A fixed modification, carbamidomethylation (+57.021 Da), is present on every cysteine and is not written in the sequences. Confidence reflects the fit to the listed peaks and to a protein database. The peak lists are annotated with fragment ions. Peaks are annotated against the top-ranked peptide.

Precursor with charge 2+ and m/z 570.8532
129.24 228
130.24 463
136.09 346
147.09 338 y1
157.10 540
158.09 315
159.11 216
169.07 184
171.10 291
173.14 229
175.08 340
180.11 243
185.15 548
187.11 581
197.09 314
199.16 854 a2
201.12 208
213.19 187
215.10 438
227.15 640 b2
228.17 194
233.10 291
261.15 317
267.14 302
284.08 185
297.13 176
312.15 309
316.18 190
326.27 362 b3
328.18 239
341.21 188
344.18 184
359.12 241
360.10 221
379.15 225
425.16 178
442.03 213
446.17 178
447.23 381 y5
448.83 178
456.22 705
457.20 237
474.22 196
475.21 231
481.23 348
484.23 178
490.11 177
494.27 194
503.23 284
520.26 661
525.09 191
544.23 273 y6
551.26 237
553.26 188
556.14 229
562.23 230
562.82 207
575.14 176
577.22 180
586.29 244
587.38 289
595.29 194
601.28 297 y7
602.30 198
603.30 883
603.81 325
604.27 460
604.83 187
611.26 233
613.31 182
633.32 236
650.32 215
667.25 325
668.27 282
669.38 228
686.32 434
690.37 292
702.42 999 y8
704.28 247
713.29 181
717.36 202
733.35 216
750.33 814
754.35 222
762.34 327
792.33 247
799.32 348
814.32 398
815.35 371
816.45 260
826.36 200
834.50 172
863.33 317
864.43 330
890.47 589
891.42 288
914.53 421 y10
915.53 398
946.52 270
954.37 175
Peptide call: LIVLTGPSGVGK
Posterior probability: 99%
Other possibilities: n/a
Elemental formula: C52H93N13O15
Calculated monoisotopic mass: 1139.6914 Da
Error: +0.4 ppm
Cleavages seen: 7 of 11
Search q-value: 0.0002
From protein: Guanylate kinase (gmk, Q110R6)
Location: 6-17
Neutral mass: 1139.692 Da
Residues the ladder does not order: S8-G11

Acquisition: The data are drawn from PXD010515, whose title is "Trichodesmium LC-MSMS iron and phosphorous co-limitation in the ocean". Sample source (organism): Trichodesmium erythraeum IMS101. The sample: strain: IMS101. Protease used: trypsin. MS used: Orbitrap Fusion. Expect fragment mass errors of up to 0.5 m/z.